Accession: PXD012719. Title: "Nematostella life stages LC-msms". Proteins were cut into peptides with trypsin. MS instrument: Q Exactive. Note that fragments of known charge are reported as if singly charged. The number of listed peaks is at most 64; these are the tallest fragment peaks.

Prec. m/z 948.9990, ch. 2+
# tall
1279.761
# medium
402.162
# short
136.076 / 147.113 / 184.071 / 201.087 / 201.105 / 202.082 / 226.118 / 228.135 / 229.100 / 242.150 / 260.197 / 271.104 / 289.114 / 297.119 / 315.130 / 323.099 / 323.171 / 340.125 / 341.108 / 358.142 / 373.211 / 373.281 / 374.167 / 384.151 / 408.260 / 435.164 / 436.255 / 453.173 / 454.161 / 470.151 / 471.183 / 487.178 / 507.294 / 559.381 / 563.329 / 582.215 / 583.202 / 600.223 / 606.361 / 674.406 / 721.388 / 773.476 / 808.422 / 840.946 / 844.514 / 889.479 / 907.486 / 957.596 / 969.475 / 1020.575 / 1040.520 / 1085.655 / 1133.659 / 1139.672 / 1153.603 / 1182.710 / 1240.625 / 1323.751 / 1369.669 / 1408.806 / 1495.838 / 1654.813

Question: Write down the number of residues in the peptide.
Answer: A total of 18 residues.

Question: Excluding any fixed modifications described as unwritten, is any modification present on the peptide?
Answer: Yes, namely acetylation on the N-terminus.

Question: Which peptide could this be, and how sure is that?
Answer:
1. [Acetyl]-ASNSSEPPQIAVDSVLLK, probability 99%

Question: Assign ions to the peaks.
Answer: 147.113 y1 | 184.071 int. SN-H2O | 201.087 b2 | 202.082 int. SN | 226.118 int. PQ | 242.150 int. QI | 260.197 y2 | 271.104 int. SNS-H2O | 289.114 int. SNS | 297.119 b3-H2O | 315.130 b3 | 323.171 int. PPQ | 373.281 y3 | 374.167 a4 | 384.151 b4-H2O | 402.162 b4 | 436.255 int. PPQI | 471.183 b5-H2O | 507.294 int. PPQIA | 559.381 y5 | 600.223 b6-H2O | 606.361 int. PPQIAV | 674.406 y6 | 773.476 y7 | 844.514 y8 | 957.596 y9 | 1085.655 y10 | 1182.710 y11 | 1279.761 y12 | 1408.806 y13 | 1495.838 y14

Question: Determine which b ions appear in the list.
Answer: b2, b3 and b4.